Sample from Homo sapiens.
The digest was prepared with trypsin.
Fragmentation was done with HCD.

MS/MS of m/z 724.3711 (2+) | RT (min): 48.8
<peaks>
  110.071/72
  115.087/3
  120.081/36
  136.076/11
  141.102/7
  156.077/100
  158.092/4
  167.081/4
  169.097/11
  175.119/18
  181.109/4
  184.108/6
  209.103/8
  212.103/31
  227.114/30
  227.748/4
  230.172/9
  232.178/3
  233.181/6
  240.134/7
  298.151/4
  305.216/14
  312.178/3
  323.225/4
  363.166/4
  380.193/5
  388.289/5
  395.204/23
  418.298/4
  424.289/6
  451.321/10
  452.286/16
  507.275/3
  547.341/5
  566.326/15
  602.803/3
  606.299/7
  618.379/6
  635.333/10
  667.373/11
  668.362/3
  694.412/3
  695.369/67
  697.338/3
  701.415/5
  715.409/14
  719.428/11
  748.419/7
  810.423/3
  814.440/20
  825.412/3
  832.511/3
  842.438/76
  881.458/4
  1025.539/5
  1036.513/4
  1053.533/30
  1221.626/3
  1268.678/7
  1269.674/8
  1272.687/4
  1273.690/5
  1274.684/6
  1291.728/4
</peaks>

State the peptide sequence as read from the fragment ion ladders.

The precursor ion (m/z 724.3711, charge 2+) has a neutral mass of 1446.728 Da.

With water plus a proton (19.018) as the starting point, the y ladder from the C-terminus reads:
y1 156.077: +137.059 = H
y2 227.114: +71.037 = A
y3 298.151: +71.037 = A
y4 395.204: +97.053 = P
y6 606.299: +211.095 = a gap that could be N + P
Gap between the last y ion and the whole peptide (MH+): 841.44 = an unread stretch

b ladder from the N-terminus, baseline proton = 1.007:
b1 452.286: +451.279 = F with the terminal +304.21
b2 566.326: +114.040 = N
b3 695.369: +129.043 = E
b4 842.438: +147.069 = F
b6 1053.533: +211.095 = a gap that could be N + P
b8 1221.626: +168.093 = a gap that could be A + P
The gap from the last b ion to the whole peptide (MH+, less water) is 208.10, which corresponds to a gap that could be A + H

Putting the steps together: [+304.2071]-FNEF<gap 211.095>PAAH. This is not a full sequence.

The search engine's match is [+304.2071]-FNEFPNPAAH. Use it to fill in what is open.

211.095: PN, 211.096 by calculation
Total: 1446.722 Da calculated, 1446.728 Da from the precursor.

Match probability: 99%
Peak labels:
ion	m/z
y_1	156.077
y_2	227.114
y_3	298.151
y_4	395.204
y_6	606.299
b_1	452.286
b_2	566.326
b_3	695.369
b_4	842.438
b_6	1053.533
b_8	1221.626
y_2-H2O	209.103
b_4-NH3	825.412
b_6-NH3	1036.513
a_1	424.289
a_3	667.373
a_4	814.440
a_6	1025.539
int PA-CO	141.102
int PA	169.097
int PN-CO	184.108
int PN	212.103
int PAA	240.134
int PNPA	380.193
H immonium	110.071
F immonium	120.081
intact tag	305.216